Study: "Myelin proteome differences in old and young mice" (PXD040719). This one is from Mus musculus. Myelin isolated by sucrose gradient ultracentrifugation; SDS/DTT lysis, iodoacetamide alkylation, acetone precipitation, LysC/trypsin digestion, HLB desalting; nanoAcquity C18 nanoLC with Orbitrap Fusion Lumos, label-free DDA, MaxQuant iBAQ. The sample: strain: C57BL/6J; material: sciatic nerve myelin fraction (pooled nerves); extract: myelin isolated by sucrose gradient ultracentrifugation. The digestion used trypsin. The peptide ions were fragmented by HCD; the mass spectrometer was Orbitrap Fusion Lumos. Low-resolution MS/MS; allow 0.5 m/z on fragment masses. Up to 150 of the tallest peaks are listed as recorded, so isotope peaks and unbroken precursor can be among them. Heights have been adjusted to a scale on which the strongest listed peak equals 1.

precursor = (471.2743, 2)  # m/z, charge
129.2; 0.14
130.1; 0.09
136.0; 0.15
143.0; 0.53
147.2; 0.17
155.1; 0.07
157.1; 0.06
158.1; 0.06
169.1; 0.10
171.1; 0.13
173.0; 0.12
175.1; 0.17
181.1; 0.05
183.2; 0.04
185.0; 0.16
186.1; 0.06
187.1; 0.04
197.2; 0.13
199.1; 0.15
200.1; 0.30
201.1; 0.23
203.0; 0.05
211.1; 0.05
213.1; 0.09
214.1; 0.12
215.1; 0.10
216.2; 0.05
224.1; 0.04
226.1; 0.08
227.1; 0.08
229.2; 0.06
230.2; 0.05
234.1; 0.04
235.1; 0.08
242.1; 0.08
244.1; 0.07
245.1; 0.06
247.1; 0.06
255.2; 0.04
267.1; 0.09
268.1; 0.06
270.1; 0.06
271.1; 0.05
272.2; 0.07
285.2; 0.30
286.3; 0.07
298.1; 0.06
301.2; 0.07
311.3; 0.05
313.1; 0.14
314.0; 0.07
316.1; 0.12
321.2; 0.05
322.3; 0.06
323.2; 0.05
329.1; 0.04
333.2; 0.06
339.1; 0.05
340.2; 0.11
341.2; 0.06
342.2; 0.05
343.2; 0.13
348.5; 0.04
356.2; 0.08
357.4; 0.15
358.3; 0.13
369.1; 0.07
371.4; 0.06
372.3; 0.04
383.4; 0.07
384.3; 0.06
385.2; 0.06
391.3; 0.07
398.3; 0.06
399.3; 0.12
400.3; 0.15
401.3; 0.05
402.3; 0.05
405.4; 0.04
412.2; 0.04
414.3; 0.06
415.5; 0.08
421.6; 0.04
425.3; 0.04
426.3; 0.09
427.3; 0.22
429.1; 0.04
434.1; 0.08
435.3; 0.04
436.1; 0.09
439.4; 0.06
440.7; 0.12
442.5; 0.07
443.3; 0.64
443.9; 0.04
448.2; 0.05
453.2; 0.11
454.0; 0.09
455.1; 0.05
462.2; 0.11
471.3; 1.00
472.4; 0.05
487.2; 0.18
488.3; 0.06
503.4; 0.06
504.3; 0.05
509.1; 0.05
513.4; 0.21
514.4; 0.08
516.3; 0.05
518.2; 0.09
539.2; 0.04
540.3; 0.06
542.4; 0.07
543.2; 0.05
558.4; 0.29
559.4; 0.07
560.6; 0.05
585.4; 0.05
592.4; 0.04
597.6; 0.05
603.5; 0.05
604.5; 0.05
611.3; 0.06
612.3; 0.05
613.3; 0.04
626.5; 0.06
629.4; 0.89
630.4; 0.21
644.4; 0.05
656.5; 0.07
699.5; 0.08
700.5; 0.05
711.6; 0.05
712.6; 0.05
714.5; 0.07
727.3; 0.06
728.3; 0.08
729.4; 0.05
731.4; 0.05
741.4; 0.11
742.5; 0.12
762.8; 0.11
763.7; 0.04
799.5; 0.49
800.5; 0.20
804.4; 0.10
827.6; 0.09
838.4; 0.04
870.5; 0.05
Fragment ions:
143.0	b2
147.2	y1
200.1	b3
229.2	y2-NH3
285.2	a4
313.1	b4
343.2	y3
400.3	y4
401.3	y4 isotope
487.2	y5
488.3	y5 isotope
540.3	y6-H2O
542.4	b7
558.4	y6
559.4	y6 isotope
611.3	y7-H2O
629.4	y7
630.4	y7 isotope
742.5	y8
799.5	y9
800.5	y9 isotope
870.5	y10
Top hit: AAGIAASGPVK (firm, 99%)
Modified residues: none
Chemical formula: C41H72N12O13
Intensity explained: 29%
Bond coverage: 9 of 10
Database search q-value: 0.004
Species: Mus musculus
Neutral mass: 940.534 Da
Peptide ends: one end was not made by the enzyme
Residues whose order the peaks leave open: P9-V10